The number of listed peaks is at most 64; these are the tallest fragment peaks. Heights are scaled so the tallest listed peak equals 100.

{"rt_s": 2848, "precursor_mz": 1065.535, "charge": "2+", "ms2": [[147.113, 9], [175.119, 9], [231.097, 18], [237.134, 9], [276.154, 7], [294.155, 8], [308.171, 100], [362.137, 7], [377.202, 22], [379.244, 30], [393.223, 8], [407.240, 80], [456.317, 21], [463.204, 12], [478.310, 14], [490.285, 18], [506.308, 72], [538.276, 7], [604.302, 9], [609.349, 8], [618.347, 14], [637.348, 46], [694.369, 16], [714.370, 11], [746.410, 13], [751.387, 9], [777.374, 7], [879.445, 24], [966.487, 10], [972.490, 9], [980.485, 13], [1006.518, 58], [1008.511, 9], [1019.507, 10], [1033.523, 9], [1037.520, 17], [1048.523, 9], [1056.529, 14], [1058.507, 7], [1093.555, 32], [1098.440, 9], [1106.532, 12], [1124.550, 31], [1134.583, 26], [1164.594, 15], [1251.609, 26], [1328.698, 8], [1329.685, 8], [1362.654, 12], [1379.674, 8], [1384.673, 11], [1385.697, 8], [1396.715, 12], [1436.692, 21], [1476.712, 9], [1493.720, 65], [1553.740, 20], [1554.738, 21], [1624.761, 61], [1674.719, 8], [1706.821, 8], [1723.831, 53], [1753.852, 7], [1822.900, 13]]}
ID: LGHVVMGGQSASPYQQLTEK
Posterior probability: 0.99
Bond coverage: 17 of 19
From protein: Eukaryotic translation initiation factor 3 subunit E (A0A7M7G5Q9)
Residues: 388-407
Taxon: Nasonia vitripennis
Residues the ladder does not order: L1-G2, P13-Y14
Fragment annotation:
| m/z | ion |
|---|---|
| 147.113 | y1 |
| 231.097 | internal-TE |
| 237.134 | internal-HV |
| 276.154 | y2 |
| 294.155 | internal-GHV |
| 308.171 | b3 |
| 377.202 | y3 |
| 379.244 | a4 |
| 393.223 | internal-GHVV |
| 407.240 | b4 |
| 478.310 | a5 |
| 490.285 | y4 |
| 506.308 | b5 |
| 618.347 | y5 |
| 637.348 | b6 |
| 694.369 | b7 |
| 746.410 | y6 |
| 751.387 | b8 |
| 879.445 | b9 |
| 966.487 | b10 |
| 980.485 | y18²⁺ |
| 1006.518 | y8 |
| 1019.507 | b11-H2O |
| 1037.520 | b11 |
| 1056.529 | precursor-H2O²⁺ |
| 1093.555 | y9 |
| 1106.532 | b12-H2O |
| 1124.550 | b12 |
| 1164.594 | y10 |
| 1251.609 | y11 |
| 1362.654 | y12-NH3 |
| 1379.674 | y12 |
| 1384.673 | b14 |
| 1436.692 | y13 |
| 1476.712 | y14-NH3 |
| 1493.720 | y14 |
| 1624.761 | y15 |
| 1706.821 | y16-NH3 |
| 1723.831 | y16 |
| 1753.852 | b17 |
| 1822.900 | y17 |

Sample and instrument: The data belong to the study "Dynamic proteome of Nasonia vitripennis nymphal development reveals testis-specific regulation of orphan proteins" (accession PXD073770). Biological source: Nasonia vitripennis. Digestion: trypsin. Run on Q Exactive HF.